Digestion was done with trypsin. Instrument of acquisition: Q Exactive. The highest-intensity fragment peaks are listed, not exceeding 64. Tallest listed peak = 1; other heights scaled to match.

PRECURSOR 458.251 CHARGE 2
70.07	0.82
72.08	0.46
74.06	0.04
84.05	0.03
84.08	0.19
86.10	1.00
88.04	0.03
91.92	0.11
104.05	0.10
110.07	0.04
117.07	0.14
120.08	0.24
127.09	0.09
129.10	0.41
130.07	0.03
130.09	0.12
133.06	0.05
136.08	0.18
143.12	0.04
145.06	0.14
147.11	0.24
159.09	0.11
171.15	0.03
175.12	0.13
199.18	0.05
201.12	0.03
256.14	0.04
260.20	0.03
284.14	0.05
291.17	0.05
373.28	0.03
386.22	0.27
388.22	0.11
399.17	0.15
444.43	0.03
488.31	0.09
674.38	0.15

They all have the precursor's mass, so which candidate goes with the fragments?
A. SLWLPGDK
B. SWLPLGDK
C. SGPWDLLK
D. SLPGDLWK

C fits best. b and y ions matched in the spectrum: 2 for A, 1 for B, 7 for C and 2 for D.

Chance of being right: 99%
Labelled peaks:
70.07: imm. P
84.08: imm. K-NH3
86.10: imm. L/I
88.04: imm. D
117.07: a2+
129.10: y1-H2O+
130.09: y1-NH3+
145.06: b2+
147.11: y1+
159.09: imm. W
256.14: internal-PW-CO
260.20: y2+
284.14: internal-PW
373.28: y3+
386.22: y6++
399.17: internal-PWD
488.31: y4+
674.38: y5+